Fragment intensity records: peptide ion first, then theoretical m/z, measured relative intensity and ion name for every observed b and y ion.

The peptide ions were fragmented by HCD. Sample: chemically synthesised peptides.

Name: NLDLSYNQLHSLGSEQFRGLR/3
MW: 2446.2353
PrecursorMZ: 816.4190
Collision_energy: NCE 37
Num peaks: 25
175.1190 51 y1
228.1343 100 b2
288.2030 5 y2
343.1612 51 b3
345.2245 25 y3
388.7299 6 y6++
456.2453 7 b4
496.7672 5 y8++
525.2780 17 y9++
581.8200 8 y10++
625.3360 41 y11++
693.8655 64 y12++
750.4075 33 y13++
776.4526 14 y6
814.4368 24 y14++
871.4583 37 y15++
905.4952 5 y7
952.9899 45 y16++
996.5059 73 y17++
1049.5487 17 y9
1053.0480 46 y18++
1110.5614 60 y19++
1162.6327 8 y10
1249.6648 13 y11
1386.7236 11 y12

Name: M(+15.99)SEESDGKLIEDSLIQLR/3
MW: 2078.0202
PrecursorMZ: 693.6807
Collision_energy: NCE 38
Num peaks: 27
175.1190 35 y1
235.0747 36 b2
288.2030 11 y2
364.1173 19 b3
416.2616 33 y3
493.1599 4 b4
497.2133 2 b9++
529.3456 50 y4
642.4297 20 y5
664.4008 4 y11++
692.9116 3 y12++
695.2189 2 b6
729.4617 80 y6
750.4250 1 y13++
752.2404 2 b7
793.9410 2 y14++
844.4887 65 y7
880.3353 3 b8
922.9836 2 y16++
966.4996 2 y17++
973.5313 100 y8
993.4194 4 b9
1086.6154 77 y9
1199.6995 57 y10
1327.7944 3 y11
1384.8158 4 y12
1499.8428 2 y13

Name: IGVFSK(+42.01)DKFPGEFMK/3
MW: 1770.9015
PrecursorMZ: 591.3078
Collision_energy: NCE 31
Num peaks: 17
147.1128 19 y1
171.1128 14 b2
270.1812 9 b3
278.1533 10 y2
354.6729 4 y6++
425.2217 8 y3
611.2858 5 y5
634.8208 12 y10++
678.3369 31 y11++
708.3385 41 y6
751.8710 62 y12++
801.4053 29 y13++
829.9160 100 y14++
855.4069 18 y7
983.5019 12 y8
1098.5288 10 y9
1268.6344 3 y10

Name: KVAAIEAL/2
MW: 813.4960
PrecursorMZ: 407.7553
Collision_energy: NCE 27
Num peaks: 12
132.1019 100 y1
203.1390 60 y2
228.1707 3 b2
299.2078 6 b3
306.6894 11 b6++
332.1816 5 y3
342.2080 2 b7++
370.2449 15 b4
445.2657 1 y4
483.3289 46 b5
612.3715 100 b6
683.4086 81 b7

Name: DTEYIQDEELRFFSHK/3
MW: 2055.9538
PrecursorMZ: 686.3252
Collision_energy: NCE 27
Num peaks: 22
147.1128 6 y1
217.0819 31 b2
284.1717 5 y2
346.1245 32 b3
371.2037 6 y3
467.7665 3 y7++
509.1878 17 b4
518.2722 1 y4
532.2878 2 y8++
596.8091 12 y9++
622.2719 3 b5
654.3226 28 y10++
665.3406 3 y5
718.3519 82 y11++
774.8939 96 y12++
821.4417 2 y6
856.4255 100 y13++
920.9468 56 y14++
934.5258 2 y7
1063.5684 1 y8
1192.6110 2 y9
1307.6378 3 y10